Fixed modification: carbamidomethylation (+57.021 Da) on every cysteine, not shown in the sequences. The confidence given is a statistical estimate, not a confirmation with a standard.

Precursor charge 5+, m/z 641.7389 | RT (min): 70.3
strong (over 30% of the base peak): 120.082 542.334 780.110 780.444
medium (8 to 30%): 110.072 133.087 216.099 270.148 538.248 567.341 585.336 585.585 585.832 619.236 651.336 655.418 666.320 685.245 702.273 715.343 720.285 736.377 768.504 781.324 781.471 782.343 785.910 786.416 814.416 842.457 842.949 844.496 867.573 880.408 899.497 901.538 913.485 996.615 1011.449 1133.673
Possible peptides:
#1 SQSSNDTFPTAMHIAAAIEVHEVLLPGLQK, probability 0.90
Mods: none
Calculated mass: 3203.6285 Da
Mass error: +9.2 ppm
Intensity explained: 60%
Cleavages seen: 11 of 29
Protein's organism: Homo sapiens
Neutral mass: 3203.658 Da
Annotation:
- immonium H, 110.072
- immonium F, 120.082
- b(2), 216.099
- int(PTA), 270.148
- int(PTAMH), 538.248
- y(5), 542.334
- y(10)++, 567.341
- b(6), 619.236
- int(PTAMHI), 651.336
- y(6), 655.418
- b(7)-H2O, 702.273
- b(7), 720.285
- y(7), 768.504
- y(22)+++, 780.110
- y(22)+++ isotope, 780.444
- y(16)++, 844.496
- y(8), 867.573
- y(9), 996.615
- y(10), 1133.673

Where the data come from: Origin (species): Homo sapiens. The digesting enzyme was trypsin. For these spectra the fragmentation method was HCD.